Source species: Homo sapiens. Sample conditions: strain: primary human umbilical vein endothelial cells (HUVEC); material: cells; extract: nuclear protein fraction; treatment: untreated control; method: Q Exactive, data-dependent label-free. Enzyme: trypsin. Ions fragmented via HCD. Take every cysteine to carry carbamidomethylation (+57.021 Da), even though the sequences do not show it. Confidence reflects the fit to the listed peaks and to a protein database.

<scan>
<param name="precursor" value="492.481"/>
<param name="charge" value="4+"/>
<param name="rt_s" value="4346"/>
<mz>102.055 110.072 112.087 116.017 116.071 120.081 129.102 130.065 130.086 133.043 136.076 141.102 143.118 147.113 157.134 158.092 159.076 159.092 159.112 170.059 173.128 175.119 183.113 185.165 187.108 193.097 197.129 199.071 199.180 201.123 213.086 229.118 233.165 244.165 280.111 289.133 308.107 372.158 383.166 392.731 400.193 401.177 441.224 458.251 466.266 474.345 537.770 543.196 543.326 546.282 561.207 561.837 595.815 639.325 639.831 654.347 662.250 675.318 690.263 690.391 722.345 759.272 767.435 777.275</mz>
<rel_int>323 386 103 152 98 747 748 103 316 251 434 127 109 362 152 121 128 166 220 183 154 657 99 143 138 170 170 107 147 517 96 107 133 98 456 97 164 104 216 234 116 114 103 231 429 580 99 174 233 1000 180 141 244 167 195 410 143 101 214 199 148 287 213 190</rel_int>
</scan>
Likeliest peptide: ERDCESVCFIGRPWR (high, 99%)
PTMs: only the fixed ones; Chemical formula: C83H127N27O25S2; Calculated monoisotopic mass: 1965.8938 Da; Explained intensity: 52%; Measured neutral mass: 1965.895 Da
Peak labels: 102.055 a1, 112.087 imm. R-NH3, 120.081 imm. F, 133.043 imm. C(cam), 158.092 y1-NH3, 159.092 imm. W, 159.112 int SV-CO, 175.119 y1, 187.108 int SV, 280.111 int CF-CO, 308.107 int CF, 383.166 b3-H2O, 392.731 y6(2+), 401.177 b3, 441.224 y3-NH3, 458.251 y3, 466.266 y7(2+), 537.770 y8-NH3(2+), 543.196 b4-H2O, 546.282 y8(2+), 561.207 b4, 595.815 y9(2+), 639.325 y10(2+), 639.831 y10(2+) iso1, 654.347 y5-NH3, 759.272 b6-H2O, 767.435 y6-NH3, 777.275 b6